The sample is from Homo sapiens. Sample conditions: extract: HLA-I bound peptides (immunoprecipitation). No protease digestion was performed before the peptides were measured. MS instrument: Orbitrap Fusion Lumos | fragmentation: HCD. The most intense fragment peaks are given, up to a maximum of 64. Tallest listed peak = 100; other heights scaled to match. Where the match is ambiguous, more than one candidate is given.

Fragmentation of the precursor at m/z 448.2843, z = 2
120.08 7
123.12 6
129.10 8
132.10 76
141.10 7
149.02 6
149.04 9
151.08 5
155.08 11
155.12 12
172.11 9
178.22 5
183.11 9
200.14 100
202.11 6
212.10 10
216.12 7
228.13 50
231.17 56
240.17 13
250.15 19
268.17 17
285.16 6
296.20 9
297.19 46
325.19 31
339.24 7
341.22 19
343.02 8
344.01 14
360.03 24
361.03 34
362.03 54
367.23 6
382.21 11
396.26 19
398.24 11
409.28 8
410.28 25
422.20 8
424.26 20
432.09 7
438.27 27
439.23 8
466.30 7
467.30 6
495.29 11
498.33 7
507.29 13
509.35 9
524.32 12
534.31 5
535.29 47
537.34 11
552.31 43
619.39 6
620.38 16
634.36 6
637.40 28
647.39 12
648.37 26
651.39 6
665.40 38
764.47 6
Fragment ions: 132.10 y1 +L; 231.17 y2 +V; 498.33 y5 +PGI; 228.13 b2 +NI; 341.22 b3 +I; 398.24 b4 +G; 495.29 b5 +P; 552.31 b6 +G; 665.40 b7 +I; 764.47 b8 +V; 534.31 b6-H2O; 535.29 b6-NH3; 647.39 b7-H2O; 648.37 b7-NH3; 200.14 a2; 467.30 a5; 524.32 a6; 637.40 a7; 155.08 int(GP); 212.10 int(GPG); 268.17 int(IGP); 325.19 int(IGPG); 367.23 int(PGIV)
What it could be:
1. NIIGPGIVL | 0.99
Elemental formula: C42H74N10O11; Cleavages seen: 7 of 8; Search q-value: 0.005; Measured neutral mass: 894.554 Da